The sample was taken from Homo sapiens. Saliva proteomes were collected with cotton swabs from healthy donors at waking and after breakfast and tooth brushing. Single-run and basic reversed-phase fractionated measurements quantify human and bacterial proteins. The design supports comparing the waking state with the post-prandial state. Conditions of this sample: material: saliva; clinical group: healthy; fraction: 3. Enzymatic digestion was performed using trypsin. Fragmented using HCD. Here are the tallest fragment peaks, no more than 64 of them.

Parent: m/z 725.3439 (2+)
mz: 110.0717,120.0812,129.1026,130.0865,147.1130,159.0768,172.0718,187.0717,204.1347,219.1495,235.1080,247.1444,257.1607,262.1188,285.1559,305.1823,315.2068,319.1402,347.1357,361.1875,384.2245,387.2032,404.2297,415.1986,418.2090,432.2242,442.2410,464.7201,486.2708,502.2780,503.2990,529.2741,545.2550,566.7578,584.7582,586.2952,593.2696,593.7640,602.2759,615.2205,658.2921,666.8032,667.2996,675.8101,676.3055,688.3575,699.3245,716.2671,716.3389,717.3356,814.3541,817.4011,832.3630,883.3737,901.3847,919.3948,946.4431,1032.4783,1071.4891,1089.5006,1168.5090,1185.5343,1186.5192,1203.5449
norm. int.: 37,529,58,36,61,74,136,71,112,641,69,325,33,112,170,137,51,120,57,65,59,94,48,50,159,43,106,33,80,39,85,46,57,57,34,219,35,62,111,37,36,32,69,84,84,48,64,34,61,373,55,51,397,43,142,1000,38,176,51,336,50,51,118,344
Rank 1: VFNGLSN[+0.9840]MGSHTGK - 0.99
Modified residues: deamidation on N7 | Formula: C61H96N18O21S | Monoisotopic mass: 1448.6718 Da | Precursor error: +1.0 ppm | Measured neutral mass: 1448.673 Da
Peak identities: 110.0717 H immonium, 120.0812 F immonium, 129.1026 y1-H2O, 130.0865 y1-NH3, 147.1130 y1, 159.0768 internal TG, 172.0718 internal NG, 204.1347 y2, 219.1495 a2, 247.1444 b2, 262.1188 internal FN, 285.1559 internal NGL, 305.1823 y3, 319.1402 internal FNG, 361.1875 b3, 418.2090 b4, 432.2242 internal FNGL, 442.2410 y4, 529.2741 y5, 545.2550 y11(2+), 586.2952 y6, 593.2696 y12-H2O(2+), 593.7640 y12-NH3(2+), 602.2759 y12(2+), 666.8032 y13-H2O(2+), 667.2996 y13-NH3(2+), 675.8101 y13(2+), 676.3055 y13(2+) M+1, 699.3245 y7-H2O, 716.3389 precursor-H2O(2+), 717.3356 y7, 814.3541 y8-H2O, 832.3630 y8, 901.3847 y9-H2O, 919.3948 y9, 1032.4783 y10, 1071.4891 y11-H2O, 1089.5006 y11, 1185.5343 y12-H2O, 1186.5192 y12-NH3, 1203.5449 y12